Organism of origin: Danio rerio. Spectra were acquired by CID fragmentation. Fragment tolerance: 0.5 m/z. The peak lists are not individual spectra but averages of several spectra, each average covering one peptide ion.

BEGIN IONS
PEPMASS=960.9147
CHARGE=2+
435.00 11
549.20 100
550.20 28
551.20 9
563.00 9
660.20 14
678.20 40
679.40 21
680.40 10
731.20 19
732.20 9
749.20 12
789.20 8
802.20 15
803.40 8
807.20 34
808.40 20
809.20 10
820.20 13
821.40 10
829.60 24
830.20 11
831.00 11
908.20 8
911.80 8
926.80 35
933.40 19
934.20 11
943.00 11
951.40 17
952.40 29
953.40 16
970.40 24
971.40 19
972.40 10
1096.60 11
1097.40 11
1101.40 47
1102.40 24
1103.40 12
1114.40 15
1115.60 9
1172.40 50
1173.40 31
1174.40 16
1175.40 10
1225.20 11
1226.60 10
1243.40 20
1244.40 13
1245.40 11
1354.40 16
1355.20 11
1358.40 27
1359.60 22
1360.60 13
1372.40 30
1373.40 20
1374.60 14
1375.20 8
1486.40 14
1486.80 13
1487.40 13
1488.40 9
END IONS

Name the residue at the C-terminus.
Arginine, i.e. R.

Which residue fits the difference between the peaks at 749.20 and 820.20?
A gap of 71.00 fits alanine (A), residue mass 71.04.

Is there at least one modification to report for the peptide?
None.

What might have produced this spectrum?
VYGDGAWAMYEEPNYR [99%]

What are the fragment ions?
{"y4": 549.20, "y9": 1172.40, "y8": 1101.40, "y5": 678.20, "y6": 807.20, "y9 isotope": 1173.40, "b12": 1372.40, "y4 isotope": 550.20, "y10": 1358.40, "y7": 970.40, "y8 isotope": 1102.40, "y10 isotope": 1359.60, "b12 isotope": 1373.40, "b11": 1243.40, "b7-H2O": 731.20, "y7 isotope": 971.40, "b9": 951.40, "b12-H2O": 1354.40, "b10": 1114.40, "b8-H2O": 802.20, "y12": 1486.40, "y5-H2O": 660.20, "b11 isotope": 1244.40, "b8": 820.20, "b7": 749.20, "b4": 435.00, "b10 isotope": 1115.60, "b6": 563.00, "b7-H2O isotope": 732.20, "y6-H2O": 789.20}

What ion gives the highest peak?
For m/z 549.20, the assignment is y4: the last 4 residues (PNYR), charge 1+.

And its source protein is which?
Gamma-crystallin N-A (crygna, Q5XTN8), residues 134 to 149.

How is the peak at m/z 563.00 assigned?
The peak at m/z 563.00 belongs to b6, i.e. the first 6 residues (VYGDGA), charge 1+.